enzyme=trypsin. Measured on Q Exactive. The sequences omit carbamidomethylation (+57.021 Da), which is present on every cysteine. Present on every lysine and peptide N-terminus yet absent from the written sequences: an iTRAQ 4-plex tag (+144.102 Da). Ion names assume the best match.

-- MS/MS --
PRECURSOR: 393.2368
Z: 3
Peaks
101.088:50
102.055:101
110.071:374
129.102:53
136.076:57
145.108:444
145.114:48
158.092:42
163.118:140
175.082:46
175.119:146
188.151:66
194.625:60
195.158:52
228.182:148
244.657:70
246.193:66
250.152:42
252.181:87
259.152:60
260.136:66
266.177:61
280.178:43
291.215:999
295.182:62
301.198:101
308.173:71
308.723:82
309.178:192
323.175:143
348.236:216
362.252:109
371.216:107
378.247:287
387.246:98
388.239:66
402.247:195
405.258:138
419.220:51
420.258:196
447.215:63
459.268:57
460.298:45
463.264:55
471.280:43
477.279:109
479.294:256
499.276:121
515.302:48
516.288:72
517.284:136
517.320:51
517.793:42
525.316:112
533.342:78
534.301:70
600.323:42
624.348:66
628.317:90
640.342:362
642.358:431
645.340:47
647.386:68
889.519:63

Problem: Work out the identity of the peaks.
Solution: 291.215 -> y1 | 420.258 -> y2 | 533.342 -> y3 | 402.247 -> y2-H2O | 102.055 -> imm. E | 145.108 -> cleaved tag

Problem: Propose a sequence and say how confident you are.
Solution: LQMQLEK
ID confidence: 0.90